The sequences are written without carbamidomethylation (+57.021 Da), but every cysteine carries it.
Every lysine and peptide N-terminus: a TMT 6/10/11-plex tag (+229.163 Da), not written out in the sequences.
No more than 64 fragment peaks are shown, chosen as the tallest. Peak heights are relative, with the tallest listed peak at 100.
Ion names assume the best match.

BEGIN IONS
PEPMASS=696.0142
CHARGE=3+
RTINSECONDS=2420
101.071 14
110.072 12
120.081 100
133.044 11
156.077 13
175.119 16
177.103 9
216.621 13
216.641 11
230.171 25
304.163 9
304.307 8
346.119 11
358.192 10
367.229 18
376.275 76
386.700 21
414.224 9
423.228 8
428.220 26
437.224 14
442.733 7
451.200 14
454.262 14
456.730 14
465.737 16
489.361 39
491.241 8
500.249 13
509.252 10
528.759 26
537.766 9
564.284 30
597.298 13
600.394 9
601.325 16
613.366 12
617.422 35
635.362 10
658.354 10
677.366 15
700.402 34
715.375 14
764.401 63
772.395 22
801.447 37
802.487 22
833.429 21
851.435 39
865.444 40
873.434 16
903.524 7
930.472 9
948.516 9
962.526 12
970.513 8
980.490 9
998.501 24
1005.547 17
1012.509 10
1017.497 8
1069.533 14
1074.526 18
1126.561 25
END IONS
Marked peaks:
y1 +R 175.119
y2 +E 304.163
y3 +M(+15.99) 451.200
y4 +L 564.284
y5 +L 677.366
y6 +S 764.401
y7 +T 865.444
y8 +F 1012.509
y9 +G 1069.533
b1 +H 367.229
b2 +S 454.262
b3 +F 601.325
b4 +G 658.354
b5 +G 715.375
b5++ 358.192
b6 +G 772.395
b6++ 386.700
b7 +T 873.434
b7++ 437.224
b8 +G 930.472
b8++ 465.737
b9 +S 1017.497
b9++ 509.252
b10 +G 1074.526
b10++ 537.766
y5-CH4SO 613.366
y6-CH4SO 700.402
y7-CH4SO 801.447
y8-CH4SO 948.516
b7-H2O++ 428.220
b8-H2O++ 456.730
b9-H2O++ 500.249
b10-H2O++ 528.759
H immonium 110.072
F immonium 120.081
intact tag 230.171
Rank 1: HSFGGGTGSGFTSLLM(+15.99)ER (almost certain)
Mods: oxidation on M16
Formula: C87[13C]4H141N24[15N]O29S
Precursor error: +2.7 ppm
Explained intensity: 60%
Bonds covered: 17 of 17
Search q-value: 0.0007
Order not shown by the fragments: none

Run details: The sample originates from Rattus norvegicus. Conditions of this sample: material: adenohypophysis; multiplexed conditions: negative control and GnRH (gonadorelin) treated. Proteolysis was carried out with trypsin. Measured on Q Exactive HF (HCD).